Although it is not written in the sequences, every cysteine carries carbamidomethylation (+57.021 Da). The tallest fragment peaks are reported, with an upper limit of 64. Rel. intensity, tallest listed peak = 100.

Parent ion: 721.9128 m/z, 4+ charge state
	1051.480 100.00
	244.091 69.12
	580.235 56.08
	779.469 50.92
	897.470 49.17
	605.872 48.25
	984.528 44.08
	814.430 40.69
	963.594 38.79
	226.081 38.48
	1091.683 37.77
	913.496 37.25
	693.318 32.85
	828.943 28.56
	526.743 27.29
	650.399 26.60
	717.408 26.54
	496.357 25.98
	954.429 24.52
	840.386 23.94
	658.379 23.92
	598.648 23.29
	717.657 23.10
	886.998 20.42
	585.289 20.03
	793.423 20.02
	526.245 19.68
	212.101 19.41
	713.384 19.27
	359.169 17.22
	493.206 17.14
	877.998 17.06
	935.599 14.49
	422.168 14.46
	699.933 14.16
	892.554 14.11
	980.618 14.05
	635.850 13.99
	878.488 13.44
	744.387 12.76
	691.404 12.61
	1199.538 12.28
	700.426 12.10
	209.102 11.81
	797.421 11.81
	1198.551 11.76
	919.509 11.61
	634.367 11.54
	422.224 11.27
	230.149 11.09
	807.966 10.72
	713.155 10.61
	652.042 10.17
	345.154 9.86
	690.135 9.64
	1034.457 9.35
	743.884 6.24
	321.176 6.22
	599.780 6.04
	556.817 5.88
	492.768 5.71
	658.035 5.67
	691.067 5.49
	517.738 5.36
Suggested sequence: RLLLPGELAKHAVSEGTKAVTKYTSSK
Assignment confidence: 0.99
Modifications: none
Elemental formula: C128H218N36O39
Theoretical neutral mass: 2883.6182 Da
Error: +1.4 ppm
Matched intensity: 55%
Cleavages seen: 17 of 26
Neutral mass: 2883.622 Da
Residues the ladder does not order: R1-L4, P5-E7, S14-E15, G16-T17, S25-K27
Fragment annotation: 209.102 = internal HA | 230.149 = internal TK | 321.176 = y3 | 422.224 = y4 | 492.768 = y9 2+ | 496.357 = b4 | 556.817 = y10 2+ | 585.289 = y5 | 598.648 = y17 3+ | 605.872 = b11-H2O 2+ | 634.367 = b18 3+ | 635.850 = y12 2+ | 650.399 = b12 2+ | 691.067 = b20 3+ | 691.404 = b20 3+ M+1 | 699.933 = b13 2+ | 713.384 = y6 | 717.408 = prec-H2O 4+ | 717.657 = prec-NH3 4+ | 743.884 = y14 2+ | 779.469 = b7 | 793.423 = y15 2+ | 807.966 = b15 2+ | 814.430 = y7 | 828.943 = y16 2+ | 877.998 = b17-H2O 2+ | 878.488 = b17-NH3 2+ | 886.998 = b17 2+ | 892.554 = b8 | 897.470 = y17 2+ | 913.496 = y8 | 935.599 = a9 | 963.594 = b9 | 984.528 = y9 | 1091.683 = b10

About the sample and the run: The sample comes from Homo sapiens. The sample: material: urine; method: MStern blot, Q Exactive, 75 min gradient, DDA. Method used for fragmentation: HCD.